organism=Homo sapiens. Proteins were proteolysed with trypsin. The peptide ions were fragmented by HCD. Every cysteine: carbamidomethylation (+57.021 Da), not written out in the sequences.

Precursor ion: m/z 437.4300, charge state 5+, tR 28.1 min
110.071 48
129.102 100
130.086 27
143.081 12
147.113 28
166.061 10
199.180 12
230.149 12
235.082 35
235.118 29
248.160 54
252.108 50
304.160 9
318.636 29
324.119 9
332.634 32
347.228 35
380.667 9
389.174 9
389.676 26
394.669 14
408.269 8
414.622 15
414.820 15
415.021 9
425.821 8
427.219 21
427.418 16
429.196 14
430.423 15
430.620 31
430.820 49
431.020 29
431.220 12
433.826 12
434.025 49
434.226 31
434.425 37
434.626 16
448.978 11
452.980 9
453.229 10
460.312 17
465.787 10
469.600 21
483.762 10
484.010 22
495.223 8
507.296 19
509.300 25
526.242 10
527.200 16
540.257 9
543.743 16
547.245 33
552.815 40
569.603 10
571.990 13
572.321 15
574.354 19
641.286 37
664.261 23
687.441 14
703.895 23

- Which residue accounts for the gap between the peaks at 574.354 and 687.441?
  The match is leucine or isoleucine (L/I): gap 113.087, residue mass 113.084.

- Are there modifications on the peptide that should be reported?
  No, none to report.

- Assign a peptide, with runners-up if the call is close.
  NHSMGHISSKSSDKLNLVTK
Assignment confidence: almost certain

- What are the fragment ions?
  110.071 immonium H, 129.102 y1-H2O, 130.086 y1-NH3, 147.113 y1, 230.149 y2-H2O, 235.082 b2-NH3, 248.160 y2, 252.108 b2, 324.119 b6-NH3 2+, 332.634 b6 2+, 347.228 y3, 380.667 b7-NH3 2+, 389.174 b7 2+, 408.269 y7 2+, 414.622 y19 5+, 414.820 y19 5+ iso1, 415.021 y19 5+ iso2, 433.826 precursor-H2O 5+, 434.025 precursor-NH3 5+, 434.226 precursor-NH3 5+ iso1, 434.425 precursor-NH3 5+ iso2, 434.626 precursor-NH3 5+ iso3, 460.312 y4, 465.787 y8 2+, 469.600 y13 3+, 507.296 y14 3+, 509.300 y9 2+, 527.200 b5, 540.257 b10 2+, 552.815 y10 2+, 571.990 y16 3+, 572.321 y16 3+ iso1, 574.354 y5, 664.261 b6, 687.441 y6, 703.895 y13 2+